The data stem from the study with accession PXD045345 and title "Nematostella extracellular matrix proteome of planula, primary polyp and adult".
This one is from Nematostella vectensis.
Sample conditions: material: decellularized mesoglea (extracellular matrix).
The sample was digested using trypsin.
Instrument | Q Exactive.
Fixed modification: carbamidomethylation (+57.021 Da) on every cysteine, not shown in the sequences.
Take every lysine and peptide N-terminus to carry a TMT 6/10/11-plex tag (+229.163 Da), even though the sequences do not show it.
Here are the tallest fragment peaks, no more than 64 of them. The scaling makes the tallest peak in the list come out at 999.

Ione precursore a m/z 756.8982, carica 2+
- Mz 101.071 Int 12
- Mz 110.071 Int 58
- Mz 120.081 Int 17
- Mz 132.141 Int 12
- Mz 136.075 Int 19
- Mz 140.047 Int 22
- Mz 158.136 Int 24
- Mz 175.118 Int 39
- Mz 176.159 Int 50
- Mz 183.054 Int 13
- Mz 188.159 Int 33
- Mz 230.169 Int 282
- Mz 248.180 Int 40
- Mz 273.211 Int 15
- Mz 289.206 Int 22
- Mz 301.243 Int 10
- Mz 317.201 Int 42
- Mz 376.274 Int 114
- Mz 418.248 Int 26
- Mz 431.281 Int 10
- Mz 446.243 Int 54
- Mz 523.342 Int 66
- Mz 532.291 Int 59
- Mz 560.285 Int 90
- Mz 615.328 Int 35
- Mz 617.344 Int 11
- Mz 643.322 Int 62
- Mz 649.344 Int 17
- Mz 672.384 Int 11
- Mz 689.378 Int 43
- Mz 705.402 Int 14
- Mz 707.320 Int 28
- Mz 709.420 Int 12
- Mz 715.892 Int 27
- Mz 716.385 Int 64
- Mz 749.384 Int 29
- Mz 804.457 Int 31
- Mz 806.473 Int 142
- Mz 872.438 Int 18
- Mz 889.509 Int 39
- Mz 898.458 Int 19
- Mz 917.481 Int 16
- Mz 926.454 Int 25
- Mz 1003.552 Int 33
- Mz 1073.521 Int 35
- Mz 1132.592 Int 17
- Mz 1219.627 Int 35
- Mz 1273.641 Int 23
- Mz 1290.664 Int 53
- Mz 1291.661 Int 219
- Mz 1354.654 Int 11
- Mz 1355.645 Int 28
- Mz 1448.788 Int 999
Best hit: SENM[Oxidation]PWFK (confidence 0.99)
Modifications: oxidation on M4
Chemical formula: C64[13C]8H107N13[15N]2O18S
Monoisotopic mass: 1511.7848 Da
Error: -2.0 ppm
Matched intensity: 36%
Bonds covered: 7 of 7
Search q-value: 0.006
Precursor neutral mass: 1511.782 Da
Marked peaks: 120.081 -> imm. F | 230.169 -> tag ion | 289.206 -> a(1) | 317.201 -> b(1) | 376.274 -> y(1) | 418.248 -> a(2) | 446.243 -> b(2) | 523.342 -> y(2) | 532.291 -> a(3) | 560.285 -> b(3) | 643.322 -> b(4)-CH4SO | 707.320 -> b(4) | 709.420 -> y(3) | 806.473 -> y(4) | 889.509 -> y(5)-CH4SO | 926.454 -> b(6)-CH4SO | 1003.552 -> y(6)-CH4SO | 1073.521 -> b(7)-CH4SO | 1132.592 -> y(7)-CH4SO